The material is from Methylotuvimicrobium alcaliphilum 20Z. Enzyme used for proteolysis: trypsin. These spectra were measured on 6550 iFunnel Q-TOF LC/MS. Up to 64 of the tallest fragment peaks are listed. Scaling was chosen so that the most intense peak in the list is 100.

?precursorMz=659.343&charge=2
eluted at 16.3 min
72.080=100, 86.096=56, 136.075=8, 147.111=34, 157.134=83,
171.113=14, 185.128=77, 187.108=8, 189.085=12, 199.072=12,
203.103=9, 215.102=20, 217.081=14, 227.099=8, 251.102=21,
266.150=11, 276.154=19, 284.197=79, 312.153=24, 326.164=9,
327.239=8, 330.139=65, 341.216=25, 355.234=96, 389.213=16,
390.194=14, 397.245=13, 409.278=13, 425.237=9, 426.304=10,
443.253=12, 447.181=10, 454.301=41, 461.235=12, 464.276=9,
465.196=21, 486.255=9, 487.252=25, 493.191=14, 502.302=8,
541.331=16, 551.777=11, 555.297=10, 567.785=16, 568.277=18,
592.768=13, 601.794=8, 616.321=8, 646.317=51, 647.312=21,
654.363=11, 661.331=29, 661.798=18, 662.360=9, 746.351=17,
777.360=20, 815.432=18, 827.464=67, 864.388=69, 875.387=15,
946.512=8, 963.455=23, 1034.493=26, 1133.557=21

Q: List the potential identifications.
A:
- AIVAVSMGQANEK, 0.99

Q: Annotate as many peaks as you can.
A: 72.080 [imm. V]; 86.096 [imm. L/I]; 147.111 [y1]; 157.134 [a2]; 171.113 [VA internal]; 185.128 [b2]; 187.108 [VS internal]; 276.154 [y2]; 284.197 [b3]; 327.239 [a4]; 355.234 [b4]; 390.194 [y3]; 426.304 [a5]; 454.301 [b5]; 461.235 [y4]; 541.331 [b6]; 646.317 [y6]; 654.363 [b7-H2O]; 777.360 [y7]; 864.388 [y8]; 963.455 [y9]; 1034.493 [y10]; 1133.557 [y11]

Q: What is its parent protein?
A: Particulate methane monooxygenase, B subunit (pmoB, G4SZ64), residues 245 to 257.